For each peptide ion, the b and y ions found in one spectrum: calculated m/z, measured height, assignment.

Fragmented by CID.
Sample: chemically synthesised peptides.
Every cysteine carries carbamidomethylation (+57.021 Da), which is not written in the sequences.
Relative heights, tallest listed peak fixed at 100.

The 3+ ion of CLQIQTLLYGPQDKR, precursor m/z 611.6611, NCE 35
175.119 1 y1
273.653 1 y4(2+)
274.122 6 b2
303.214 4 y2
322.180 1 y5(2+)
350.690 3 y6(2+)
402.181 7 b3
418.241 1 y3
432.222 2 y7(2+)
488.764 3 y8(2+)
515.265 3 b4
545.306 2 y9(2+)
546.299 1 y4
595.830 6 y10(2+)
643.323 3 b5
643.352 3 y5
659.859 13 y11(2+)
700.374 4 y6
716.401 39 y12(2+)
744.371 1 b6
780.431 100 y13(2+)
829.932 1 b14(2+)
836.973 6 y14(2+)
857.455 1 b7
863.437 3 y7
970.539 1 b8
976.521 1 y8
1089.605 1 y9
1133.602 1 b9
1190.624 1 b10
1190.653 1 y10
1318.711 1 y11
1530.762 1 b13

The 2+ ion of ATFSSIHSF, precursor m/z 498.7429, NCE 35
166.086 10 y1
173.092 21 b2
253.118 9 y2
320.160 4 b3
339.166 1 y6(2+)
390.177 19 y3
407.193 18 b4
412.701 91 y7(2+)
416.203 6 b8(2+)
463.224 13 y8(2+)
494.225 1 b5
503.261 13 y4
590.293 37 y5
607.309 5 b6
677.325 57 y6
744.367 11 b7
824.394 100 y7
831.400 21 b8
925.441 1 y8

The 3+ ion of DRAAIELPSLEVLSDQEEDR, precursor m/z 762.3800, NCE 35
272.135 1 b2
274.619 1 y4(2+)
290.146 6 y2
328.672 1 b6(2+)
338.648 1 y5(2+)
343.172 1 b3
385.214 1 b7(2+)
414.210 1 b4
419.188 8 y3
433.740 1 b8(2+)
439.678 1 y7(2+)
477.256 1 b9(2+)
496.220 6 y8(2+)
527.294 4 b5
533.798 3 b10(2+)
545.754 5 y9(2+)
548.231 15 y4
598.320 16 b11(2+)
610.276 2 y10(2+)
647.854 100 b12(2+)
656.336 7 b6
666.818 2 y11(2+)
676.290 11 y5
704.396 82 b13(2+)
710.334 1 y12(2+)
747.912 51 b14(2+)
769.420 12 b7
791.317 44 y6
805.425 10 b15(2+)
815.402 2 y14(2+)
866.473 1 b8
869.455 18 b16(2+)
878.349 80 y7
933.976 17 b17(2+)
953.505 2 b9
971.984 1 y17(2+)
991.433 31 y8
998.497 19 b18(2+)
1056.011 9 b19(2+)
1066.589 3 b10
1085.553 1 y19(2+)
1090.501 6 y9
1195.632 6 b11
1219.544 3 y10
1294.700 6 b12
1332.628 1 y11
1407.784 1 b13
1419.660 1 y12
1494.816 1 b14
1516.713 1 y13
1609.843 1 b15

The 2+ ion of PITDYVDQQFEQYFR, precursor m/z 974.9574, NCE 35
312.192 4 b3
322.187 13 y2
427.219 21 b4
485.251 35 y3
509.243 1 y7(2+)
573.272 3 y8(2+)
590.282 20 b5
613.309 42 y4
680.320 1 y10(2+)
689.350 26 b6
742.352 39 y5
761.852 4 y11(2+)
804.377 45 b7
819.365 3 y12(2+)
869.889 16 y13(2+)
889.420 53 y6
926.431 1 y14(2+)
932.436 17 b8
1017.479 36 y7
1060.495 22 b9
1145.537 52 y8
1207.563 16 b10
1260.564 100 y9
1336.606 17 b11
1359.633 43 y10
1464.664 21 b12
1522.696 22 y11
1627.728 15 b13
1637.723 9 y12
1738.771 15 y13
1774.796 9 b14

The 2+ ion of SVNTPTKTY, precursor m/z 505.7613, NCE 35
182.081 31 y1
187.108 18 b2
283.129 36 y2
301.151 9 b3
305.166 1 y5(2+)
355.690 2 y6(2+)
402.198 45 b4
411.224 4 y3
412.711 17 y7(2+)
415.224 5 b8(2+)
462.245 1 y8(2+)
499.251 1 b5
512.271 1 y4
600.299 3 b6
609.324 100 y5
710.372 25 y6
728.394 40 b7
824.415 74 y7
829.441 76 b8
923.483 1 y8

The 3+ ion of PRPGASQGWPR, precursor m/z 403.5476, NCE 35
136.589 2 y2(2+)
175.119 4 y1
176.111 1 b3(2+)
229.629 3 y3(2+)
240.140 6 b5(2+)
254.161 27 b2
258.140 4 y4(2+)
272.172 39 y2
283.656 19 b6(2+)
322.169 10 y5(2+)
347.685 76 b7(2+)
351.214 1 b3
365.685 9 y6(2+)
376.196 23 b8(2+)
408.235 1 b4
458.251 21 y3
469.236 50 b9(2+)
478.241 35 y9(2+)
479.272 29 b5
515.273 100 y4
556.291 3 y10(2+)
566.305 14 b6
643.331 7 y5
694.363 6 b7
730.363 1 y6
751.385 3 b8
801.400 1 y7
858.422 1 y8
937.464 1 b9

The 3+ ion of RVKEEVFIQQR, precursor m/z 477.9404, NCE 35
152.092 1 y2(2+)
175.119 3 y1
216.122 1 y3(2+)
256.177 7 b2
257.161 4 b4(2+)
272.664 10 y4(2+)
303.178 10 y2
321.682 5 b5(2+)
346.198 10 y5(2+)
371.216 30 b6(2+)
384.272 8 b3
395.732 7 y6(2+)
431.236 100 y3
444.751 20 b7(2+)
460.253 3 y7(2+)
501.293 11 b8(2+)
513.314 5 b4
524.775 1 y8(2+)
544.320 49 y4
565.322 3 b9(2+)
629.351 2 b10(2+)
638.356 1 y10(2+)
642.357 11 b5
691.389 47 y5
741.425 11 b6
790.457 5 y6
888.494 4 b7
919.500 1 y7
1001.578 1 b8
1048.542 1 y8

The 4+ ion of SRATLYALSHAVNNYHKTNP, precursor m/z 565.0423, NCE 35
158.092 1 b3(2+)
230.114 1 y2
230.132 1 y4(2+)
244.140 3 b2
253.798 1 y6(3+)
265.158 1 b5(2+)
291.812 1 y7(3+)
298.661 1 y5(2+)
315.178 1 b3
329.826 1 y8(3+)
331.161 1 y3
346.690 1 b6(2+)
362.849 1 y9(3+)
367.533 1 b10(3+)
380.193 2 y6(2+)
382.208 3 b7(2+)
386.528 1 y10(3+)
391.212 1 b11(3+)
416.225 2 b4
424.235 1 b12(3+)
432.214 6 y11(3+)
437.214 1 y7(2+)
438.751 1 b8(2+)
459.256 4 y4
461.225 3 y12(3+)
462.249 2 b13(3+)
482.267 7 b9(2+)
494.236 5 y8(2+)
498.920 10 y13(3+)
500.264 5 b14(3+)
522.599 4 y14(3+)
529.309 15 b5
543.770 14 y9(2+)
550.796 9 b10(2+)
554.618 6 b15(3+)
576.953 1 y15(3+)
579.289 6 y10(2+)
586.315 10 b11(2+)
596.315 11 y5
600.304 4 b16(3+)
614.648 6 y16(3+)
635.849 11 b12(2+)
647.818 7 y11(2+)
648.331 10 y17(3+)
676.685 16 b18(3+)
691.334 15 y12(2+)
692.373 14 b6
692.870 6 b13(2+)
714.699 100 b19(3+)
747.876 5 y13(2+)
749.892 24 b14(2+)
759.378 3 y6
763.410 12 b7
783.395 3 y14(2+)
831.423 9 b15(2+)
864.926 1 y15(2+)
873.421 1 y7
876.494 5 b8
899.953 5 b16(2+)
921.468 1 y16(2+)
963.526 4 b9
987.464 1 y8
1007.511 1 y18(2+)
1014.524 1 b18(2+)
1071.546 1 b19(2+)
1086.533 1 y9
1100.585 1 b10
1157.570 1 y10
1171.622 1 b11
1270.690 1 b12

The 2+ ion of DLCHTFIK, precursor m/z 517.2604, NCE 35
147.113 2 y1
229.118 4 b2
260.197 5 y2
314.131 1 b5(2+)
323.190 5 y5(2+)
387.666 4 b6(2+)
389.149 9 b3
403.205 16 y6(2+)
407.265 5 y3
444.208 6 b7(2+)
459.747 44 y7(2+)
508.313 100 y4
526.208 2 b4
627.255 6 b5
645.372 10 y5
774.324 4 b6
805.403 4 y6
887.408 6 b7
918.487 1 y7

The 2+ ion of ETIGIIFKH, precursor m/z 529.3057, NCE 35
156.077 36 y1
231.098 11 b2
272.666 2 y4(2+)
284.172 16 y2
329.208 3 y5(2+)
344.182 3 b3
357.719 17 y6(2+)
401.203 9 b4
414.261 63 y7(2+)
431.240 48 y3
464.784 21 y8(2+)
514.287 11 b5
544.324 100 y4
627.371 10 b6
657.408 18 y5
714.430 85 y6
774.440 9 b7
827.514 27 y7
902.535 32 b8
928.561 1 y8

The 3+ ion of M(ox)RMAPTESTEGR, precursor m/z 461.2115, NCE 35
175.119 6 y1
181.095 2 y3(2+)
231.619 3 y4(2+)
232.140 32 y2
253.614 2 b4(2+)
275.135 12 y5(2+)
302.141 7 b5(2+)
304.144 1 b2
352.665 31 b6(2+)
361.183 42 y3
417.186 100 b7(2+)
435.184 14 b3
438.707 29 y8(2+)
462.231 8 y4
474.225 3 y9(2+)
506.221 40 b4
511.226 20 b9(2+)
549.263 80 y5
575.747 16 b10(2+)
603.274 1 b5
617.796 14 y11(2+)
678.305 10 y6
704.322 14 b6
779.353 2 y7
833.364 10 b7
876.406 1 y8
920.396 1 b8

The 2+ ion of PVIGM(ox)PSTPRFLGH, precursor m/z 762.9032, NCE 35
310.213 4 b3
326.182 2 y3
367.234 3 b4
414.230 1 y7(2+)
473.251 3 y4
506.272 6 y9(2+)
514.269 18 b5
579.790 6 y10(2+)
600.316 2 b11(2+)
608.301 11 y11(2+)
611.322 3 b6
629.352 4 y5
664.843 25 y12(2+)
685.368 11 b13(2+)
698.354 5 b7
714.377 7 y13(2+)
726.405 31 y6
799.402 5 b8
827.452 6 y7
896.455 2 b9
914.484 4 y8
1011.537 100 y9
1052.556 3 b10
1158.572 7 y10
1199.624 2 b11
1215.594 15 y11
1312.708 6 b12
1328.678 4 y12
1369.730 11 b13